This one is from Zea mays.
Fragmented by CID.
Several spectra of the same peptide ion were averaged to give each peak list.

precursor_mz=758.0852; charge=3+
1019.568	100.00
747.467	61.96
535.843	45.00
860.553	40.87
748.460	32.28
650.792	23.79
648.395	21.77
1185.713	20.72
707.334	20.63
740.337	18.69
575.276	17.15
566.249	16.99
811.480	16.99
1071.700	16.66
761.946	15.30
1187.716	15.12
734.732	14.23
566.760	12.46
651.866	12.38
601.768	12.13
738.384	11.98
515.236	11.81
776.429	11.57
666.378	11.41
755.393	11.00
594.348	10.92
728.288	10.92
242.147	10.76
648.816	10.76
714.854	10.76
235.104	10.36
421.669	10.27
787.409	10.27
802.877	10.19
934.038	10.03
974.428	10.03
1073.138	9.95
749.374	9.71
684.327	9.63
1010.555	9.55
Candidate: AYGDLMVHSIDPLLVQLFLK
Confidence: probable, 90%
Modified residues: none
Explained intensity: 55%
Residues whose order the peaks leave open: A1-Y2, G3-M6, H8-S9, P12-L13, Q16-K20
Identified fragments: y(5) = 648.395, y(6) = 747.467, y(7) = 860.553, y(9)^2 = 535.843, y(10) = 1185.713, y(13)^2 = 761.946, y(14)^2 = 811.480, y(18)^2 = 1019.568, b(2) = 235.104, b(9) = 974.428, b(11)^2 = 601.768, y(18)-H2O^2 = 1010.555, internal QL = 242.147, y(6) isotope = 748.460